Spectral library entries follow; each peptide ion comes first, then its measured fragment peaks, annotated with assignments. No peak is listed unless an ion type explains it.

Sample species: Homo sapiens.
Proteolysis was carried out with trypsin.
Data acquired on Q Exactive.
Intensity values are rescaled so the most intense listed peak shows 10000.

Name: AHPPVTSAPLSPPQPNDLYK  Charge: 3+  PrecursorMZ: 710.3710
101.071 / 1193 [imm. Q]; 110.072 / 2988 [imm. H]; 129.102 / 4121 [y1-H2O];
130.086 / 3228 [y1-NH3]; 136.076 / 8770 [imm. Y]; 147.113 / 4067 [y1];
201.123 / 960 [internal VT]; 209.103 / 2976 [b2]; 211.144 / 1633 [internal PL];
226.118 / 1611 [internal PQ]; 294.180 / 1576 [internal PPV]; 310.175 / 1334 [y2];
327.130 / 1177 [internal PND]; 372.194 / 1080 [b8-H2O^2+]; 395.229 / 1155 [internal PPVT];
423.259 / 1049 [y3]; 487.751 / 1838 [y8^2+]; 502.276 / 852 [b5];
536.277 / 10000 [y9^2+]; 553.300 / 2460 [internal PPVTSA]; 649.294 / 1235 [internal PPQPND];
743.378 / 1454 [b8-H2O]; 749.381 / 4404 [y6]; 761.393 / 4067 [b8];
860.420 / 979 [y7-NH3]; 971.521 / 842 [b10]; 974.495 / 4377 [y8];
1040.537 / 1309 [b11-H2O]; 1058.570 / 1592 [b11]; 1071.542 / 2986 [y9]
Estimated confidence: 0.99

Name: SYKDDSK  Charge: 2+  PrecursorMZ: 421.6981
101.107 / 493 [imm. K]; 129.102 / 9653 [y1-H2O]; 136.076 / 2622 [imm. Y];
147.113 / 2355 [y1]; 216.134 / 1416 [y2-H2O]; 223.107 / 10000 [a2];
231.059 / 170 [internal DD]; 234.145 / 6851 [y2]; 244.130 / 437 [internal KD];
251.102 / 515 [b2]; 292.165 / 360 [internal YK]; 296.650 / 325 [y5^2+];
331.160 / 266 [y3-H2O]; 349.170 / 980 [y3]; 359.156 / 2028 [internal KDD];
378.184 / 843 [y6^2+]; 412.693 / 331 [p-H2O^2+]; 446.188 / 270 [y4-H2O];
464.199 / 2034 [y4]; 476.210 / 253 [b4-H2O]; 494.223 / 484 [b4];
522.218 / 395 [internal YKDD]; 574.285 / 1021 [y5-H2O]; 591.237 / 244 [b5-H2O];
592.294 / 3005 [y5]; 609.249 / 1455 [b5]; 696.281 / 288 [b6];
755.355 / 331 [y6]
Estimated confidence: 0.99

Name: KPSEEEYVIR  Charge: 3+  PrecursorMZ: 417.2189
102.055 / 4004 [imm. E]; 136.076 / 10000 [imm. Y]; 158.092 / 1418 [y1-NH3];
175.119 / 7139 [y1]; 209.128 / 1014 [b2-NH3]; 226.151 / 2059 [b2];
271.176 / 1242 [y2-NH3]; 288.203 / 5684 [y2]; 442.228 / 634 [b4];
550.330 / 3037 [y4]; 571.272 / 815 [b5]; 682.297 / 535 [b6-H2O];
700.313 / 1841 [b6]
Estimated confidence: 0.99

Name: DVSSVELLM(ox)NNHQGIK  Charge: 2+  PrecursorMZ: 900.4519
110.071 / 826 [imm. H]; 129.102 / 3125 [y1-H2O]; 130.086 / 1698 [y1-NH3];
147.113 / 3430 [y1]; 187.107 / 10000 [a2]; 201.123 / 1292 [internal VE-CO];
215.103 / 8130 [b2]; 229.118 / 2435 [internal VE]; 274.138 / 744 [a3];
284.128 / 2888 [b3-H2O]; 302.135 / 1364 [b3]; 316.151 / 704 [internal SVE];
317.218 / 1510 [y3]; 371.160 / 6064 [b4-H2O]; 389.165 / 1081 [b4];
403.181 / 1037 [internal SSVE]; 428.253 / 961 [y4-NH3]; 445.276 / 1299 [y4];
470.223 / 1714 [b5-H2O]; 488.225 / 564 [b5]; 535.771 / 515 [y9^2+];
582.333 / 812 [y5]; 599.262 / 676 [b6-H2O]; 696.374 / 820 [y6];
712.345 / 869 [b7-H2O]; 793.392 / 2240 [y14^2+]; 810.411 / 2299 [y7];
893.449 / 2268 [y8-CH4SO]; 940.418 / 740 [y8-NH3]; 957.450 / 2158 [y8];
1070.531 / 1967 [y9]; 1183.595 / 1005 [y10]; 1248.671 / 1111 [y11-CH4SO];
1312.637 / 1415 [y11]
Estimated confidence: 0.99

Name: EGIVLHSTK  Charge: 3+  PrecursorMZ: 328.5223
102.055 / 1514 [a1]; 110.071 / 10000 [imm. H]; 129.102 / 7951 [y1-H2O];
130.087 / 4889 [y1-NH3]; 147.112 / 5836 [y1]; 227.624 / 1230 [y4-H2O^2+];
230.149 / 845 [y2-H2O]; 236.628 / 8245 [y4^2+]; 248.159 / 1599 [y2];
282.143 / 632 [b3-H2O]; 293.170 / 5558 [y5^2+]; 308.134 / 922 [internal HST-H2O];
317.181 / 655 [y3-H2O]; 320.170 / 675 [internal LHS-H2O]; 326.145 / 931 [internal HST];
335.191 / 7057 [y3]; 338.182 / 1267 [internal LHS]; 342.704 / 6369 [y6^2+];
350.218 / 2325 [internal VLH]; 454.239 / 2907 [y4-H2O]; 472.249 / 9411 [y4];
567.318 / 885 [y5-H2O]; 585.333 / 5344 [y5]; 684.402 / 2389 [y6]
Estimated confidence: 0.99

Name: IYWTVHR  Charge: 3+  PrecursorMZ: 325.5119
110.072 / 1849 [imm. H]; 112.087 / 293 [imm. R-NH3]; 136.076 / 10000 [imm. Y];
156.593 / 240 [y2^2+]; 158.092 / 398 [y1-NH3]; 159.092 / 4583 [imm. W];
175.119 / 4280 [y1]; 237.134 / 267 [internal VH]; 247.645 / 327 [y4-H2O^2+];
249.159 / 1367 [a2]; 256.652 / 146 [y4^2+]; 294.166 / 167 [y2-H2O];
295.150 / 945 [y2-NH3]; 312.178 / 1824 [y2]; 320.169 / 144 [internal TVH-H2O];
322.154 / 1582 [internal YW-CO]; 338.180 / 398 [internal TVH]; 341.177 / 2239 [y5-NH3^2+];
350.150 / 671 [internal YW]; 394.221 / 206 [y3-NH3]; 411.246 / 1566 [y3];
494.282 / 327 [y4-H2O]; 495.269 / 436 [y4-NH3]; 512.293 / 7012 [y4];
524.260 / 132 [internal WTVH]; 680.363 / 206 [y5-H2O]; 698.372 / 1530 [y5]
Estimated confidence: 0.99